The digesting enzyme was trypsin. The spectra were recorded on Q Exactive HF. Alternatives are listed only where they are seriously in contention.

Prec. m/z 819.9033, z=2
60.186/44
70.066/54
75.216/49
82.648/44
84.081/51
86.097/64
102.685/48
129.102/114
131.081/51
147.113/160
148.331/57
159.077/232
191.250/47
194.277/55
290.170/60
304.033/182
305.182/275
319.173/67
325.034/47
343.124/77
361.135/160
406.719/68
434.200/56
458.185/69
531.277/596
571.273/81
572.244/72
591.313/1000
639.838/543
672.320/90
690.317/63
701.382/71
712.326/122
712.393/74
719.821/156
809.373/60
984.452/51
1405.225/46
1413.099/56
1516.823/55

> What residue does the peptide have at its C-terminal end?
Lysine, i.e. K.

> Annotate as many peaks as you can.
m/z 591.313: y11²⁺
m/z 531.277: y5
m/z 639.838: y12²⁺
m/z 305.182: y3
m/z 159.077: b2
m/z 147.113: y1
m/z 361.135: b4
m/z 129.102: y1-H2O
m/z 672.320: b7
m/z 571.273: b6
m/z 343.124: b4-H2O
m/z 701.382: y7
m/z 458.185: b5
m/z 86.097: immonium L/I
m/z 809.373: b8
m/z 70.066: immonium P
m/z 84.081: immonium K-NH3
m/z 131.081: a2

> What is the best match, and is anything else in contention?
SASDPLTHEGLPEGTK
Confidence: confident, 99%
Not ruled out: none found

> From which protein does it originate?
4-aminobutyrate transaminase (CNAG_02852, J9VQ60), residues 404 to 419.

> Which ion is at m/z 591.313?
The ion at m/z 591.313 is y11²⁺, corresponding to the last 11 residues (LTHEGLPEGTK), charge 2+.

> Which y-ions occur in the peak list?
y1, y3, y5, y7, y11 and y12.